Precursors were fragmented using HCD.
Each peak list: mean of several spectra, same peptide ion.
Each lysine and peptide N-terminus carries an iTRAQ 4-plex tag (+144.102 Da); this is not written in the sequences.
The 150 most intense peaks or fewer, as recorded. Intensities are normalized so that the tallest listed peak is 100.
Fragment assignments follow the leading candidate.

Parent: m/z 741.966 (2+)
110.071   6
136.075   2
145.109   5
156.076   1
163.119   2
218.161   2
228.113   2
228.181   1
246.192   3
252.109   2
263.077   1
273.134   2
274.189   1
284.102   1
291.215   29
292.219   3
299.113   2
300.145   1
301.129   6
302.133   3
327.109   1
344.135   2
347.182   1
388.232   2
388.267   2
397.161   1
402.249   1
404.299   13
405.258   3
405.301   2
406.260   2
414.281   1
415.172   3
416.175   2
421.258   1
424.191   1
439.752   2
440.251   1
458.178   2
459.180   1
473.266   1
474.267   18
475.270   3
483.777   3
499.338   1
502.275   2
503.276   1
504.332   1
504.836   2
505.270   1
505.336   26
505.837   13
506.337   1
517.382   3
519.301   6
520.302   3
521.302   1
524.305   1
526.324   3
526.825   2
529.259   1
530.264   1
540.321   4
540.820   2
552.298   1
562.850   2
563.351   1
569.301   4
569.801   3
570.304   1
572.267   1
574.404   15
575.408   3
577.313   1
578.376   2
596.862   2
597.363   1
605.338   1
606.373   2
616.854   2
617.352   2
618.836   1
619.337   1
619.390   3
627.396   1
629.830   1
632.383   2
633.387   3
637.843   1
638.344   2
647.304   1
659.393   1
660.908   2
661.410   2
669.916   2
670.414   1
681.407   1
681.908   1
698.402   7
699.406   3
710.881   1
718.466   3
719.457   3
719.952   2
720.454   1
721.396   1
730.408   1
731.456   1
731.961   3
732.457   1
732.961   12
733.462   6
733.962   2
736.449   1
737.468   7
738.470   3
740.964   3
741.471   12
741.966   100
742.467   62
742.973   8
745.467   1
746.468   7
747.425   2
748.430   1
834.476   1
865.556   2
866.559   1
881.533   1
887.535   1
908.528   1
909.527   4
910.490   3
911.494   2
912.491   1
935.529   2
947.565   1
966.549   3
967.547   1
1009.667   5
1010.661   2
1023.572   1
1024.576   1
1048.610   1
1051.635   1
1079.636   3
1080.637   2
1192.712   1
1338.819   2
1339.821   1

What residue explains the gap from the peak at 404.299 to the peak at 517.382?
The gap comes to 113.083. The residue that fits is leucine or isoleucine (L/I), residue mass 113.084.

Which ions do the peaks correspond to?
291.215  y1
404.299  y2
517.382  y3
574.404  y4
737.468  y5
1009.667  y6
505.336  y6 2+
562.850  y7 2+
619.390  y8 2+
474.267  b3
746.468  b4
909.527  b5
966.549  b6
483.777  b6 2+
1079.636  b7
540.321  b7 2+
1192.712  b8
596.862  b8 2+
274.189  y1-NH3
218.161  a1
718.466  a4
881.533  a5
1051.635  a7
732.961  p-H2O 2+
741.966  p 2+
388.232  internal-DK
606.373  internal-KYGL
136.075  Y immonium
145.109  cleaved tag
292.219  y1 13C
405.301  y2 13C
475.270  b3 13C
505.837  y6 2+ 13C
506.337  y6 2+ 13C2
540.820  b7 2+ 13C
563.351  y7 2+ 13C
575.408  y4 13C
597.363  b8 2+ 13C
733.462  p-H2O 2+ 13C
733.962  p-H2O 2+ 13C2
738.470  y5 13C
742.467  p 2+ 13C
742.973  p 2+ 13C2
967.547  b6 13C
1010.661  y6 13C
1080.637  b7 13C

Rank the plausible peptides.
  TLDKYGLIK, probability 99%

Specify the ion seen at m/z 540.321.
At m/z 540.321 the ion is b7 2+, which denotes the first 7 residues (TLDKYGL), charge 2+.